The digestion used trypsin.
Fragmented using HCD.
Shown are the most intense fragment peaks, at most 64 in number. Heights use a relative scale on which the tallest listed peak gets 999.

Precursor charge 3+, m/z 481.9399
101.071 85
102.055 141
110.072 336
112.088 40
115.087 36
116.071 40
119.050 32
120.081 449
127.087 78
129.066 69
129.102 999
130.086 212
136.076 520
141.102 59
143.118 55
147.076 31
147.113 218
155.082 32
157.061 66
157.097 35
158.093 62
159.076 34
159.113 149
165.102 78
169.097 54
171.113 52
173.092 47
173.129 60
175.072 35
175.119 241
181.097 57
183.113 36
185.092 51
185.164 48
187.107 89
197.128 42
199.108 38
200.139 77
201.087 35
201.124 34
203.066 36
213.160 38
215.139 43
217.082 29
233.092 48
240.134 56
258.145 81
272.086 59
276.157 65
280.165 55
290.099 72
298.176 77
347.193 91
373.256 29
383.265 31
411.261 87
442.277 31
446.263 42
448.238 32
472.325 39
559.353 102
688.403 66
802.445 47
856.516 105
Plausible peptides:
1. VSSDAKPTVLVAEK (0.99)
Molecular formula: C63H110N16O22
Precursor error: -0.1 ppm
Intensity explained: 38%
Neutral mass: 1442.798 Da
Termini: one end was not made by the enzyme
Residues whose order the peaks leave open: V1-S2, S3-K6, P7-V9
Marked peaks:
101.071 85 n/a
102.055 141 Imm-E
110.072 336 n/a
112.088 40 n/a
115.087 36 n/a
116.071 40 n/a
119.050 32 n/a
120.081 449 n/a
127.087 78 n/a
129.066 69 n/a
129.102 999 y(1)-H2O
130.086 212 y(1)-NH3
136.076 520 n/a
141.102 59 n/a
143.118 55 n/a
147.076 31 n/a
147.113 218 y(1)
155.082 32 n/a
157.061 66 n/a
157.097 35 n/a
158.093 62 n/a
159.076 34 n/a
159.113 149 a(2)
165.102 78 n/a
169.097 54 b(2)-H2O
171.113 52 n/a
173.092 47 n/a
173.129 60 n/a
175.072 35 n/a
175.119 241 n/a
181.097 57 n/a
183.113 36 n/a
185.092 51 n/a
185.164 48 n/a
187.107 89 b(2)
197.128 42 n/a
199.108 38 n/a
200.139 77 n/a
201.087 35 n/a
201.124 34 n/a
203.066 36 n/a
213.160 38 n/a
215.139 43 n/a
217.082 29 n/a
233.092 48 n/a
240.134 56 n/a
258.145 81 y(2)-H2O
272.086 59 n/a
276.157 65 y(2)
280.165 55 n/a
290.099 72 n/a
298.176 77 n/a
347.193 91 y(3)
373.256 29 n/a
383.265 31 n/a
411.261 87 n/a
442.277 31 n/a
446.263 42 y(4)
448.238 32 n/a
472.325 39 n/a
559.353 102 y(5)
688.403 66 n/a
802.445 47 n/a
856.516 105 y(8)